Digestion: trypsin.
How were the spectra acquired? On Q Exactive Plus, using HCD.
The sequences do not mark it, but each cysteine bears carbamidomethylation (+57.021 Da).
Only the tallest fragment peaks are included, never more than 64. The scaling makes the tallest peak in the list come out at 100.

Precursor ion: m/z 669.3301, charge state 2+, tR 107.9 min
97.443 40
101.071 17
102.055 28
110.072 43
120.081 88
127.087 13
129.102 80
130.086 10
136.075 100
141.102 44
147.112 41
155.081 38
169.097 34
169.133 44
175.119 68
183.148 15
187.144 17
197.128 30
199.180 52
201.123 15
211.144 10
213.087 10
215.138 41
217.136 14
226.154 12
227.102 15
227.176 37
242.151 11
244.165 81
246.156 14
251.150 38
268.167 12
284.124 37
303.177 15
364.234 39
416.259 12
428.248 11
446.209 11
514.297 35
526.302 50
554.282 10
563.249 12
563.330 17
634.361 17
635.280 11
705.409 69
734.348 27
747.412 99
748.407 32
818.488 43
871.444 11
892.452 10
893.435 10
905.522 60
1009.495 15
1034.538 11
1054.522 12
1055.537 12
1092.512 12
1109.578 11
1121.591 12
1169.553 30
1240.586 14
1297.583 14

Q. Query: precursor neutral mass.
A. Computed: 1336.646 Da. Method: (m/z − 1.00728) × 2.

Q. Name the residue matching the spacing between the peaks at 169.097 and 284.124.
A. Difference 115.027, in line with aspartate (D) (residue mass 115.027).

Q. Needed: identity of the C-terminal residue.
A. The residue is arginine (R).

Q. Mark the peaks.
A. y_1 +R 175.119 | y_2 +A 246.156 | y_3 +G 303.177 | y_4 +L 416.259 | y_7 +PAY 747.412 | y_10 +SGY 1054.522 | y_11 +D 1169.553 | y_12 +A 1240.586 | b_2 +PA 169.097 | b_3 +D 284.124 | b_11 1092.512 | y_8-NH3 893.435 | a_2 141.102 | int LGA 242.151 | immonium Y 136.075

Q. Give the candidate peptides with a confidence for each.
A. PADSGYPAYLGAR
Confidence: 0.99

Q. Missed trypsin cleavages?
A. Zero.

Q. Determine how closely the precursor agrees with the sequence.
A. The m/z calculates to 669.3279, so the error is +3.3 ppm.